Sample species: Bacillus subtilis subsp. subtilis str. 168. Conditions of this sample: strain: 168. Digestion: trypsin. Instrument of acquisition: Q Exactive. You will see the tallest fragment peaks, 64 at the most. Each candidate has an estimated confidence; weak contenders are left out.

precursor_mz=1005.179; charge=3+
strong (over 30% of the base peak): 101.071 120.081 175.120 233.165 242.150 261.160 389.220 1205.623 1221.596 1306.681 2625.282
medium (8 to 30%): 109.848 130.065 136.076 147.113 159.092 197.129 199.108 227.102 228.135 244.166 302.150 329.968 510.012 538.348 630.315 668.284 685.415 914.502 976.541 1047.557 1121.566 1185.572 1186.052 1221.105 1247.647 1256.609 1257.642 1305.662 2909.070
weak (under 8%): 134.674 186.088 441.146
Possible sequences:
1) FLQLAAENNWTVANLTSAAQYFHILR plus a sodium ion in place of a proton (+21.982 Da), site not determined (40%)
2) something unlisted (60%)
Observed mass: 3012.515 Da
Peak identities: Q immonium (101.071), F immonium (120.081), Y immonium (136.076), W immonium (159.092), y1 (175.120), int. AN (186.088), int. NL (228.135), a2 (233.165), int. LQ (242.150), b2 (261.160), b3 (389.220), y4 (538.348), y5 (685.415), y7 (976.541), y8 (1047.557), y20++ (1185.572), y10 (1205.623), y21++ (1221.105), y21++ iso1 (1221.596), y22++ (1256.609), y11 (1306.681), y23 (2625.282)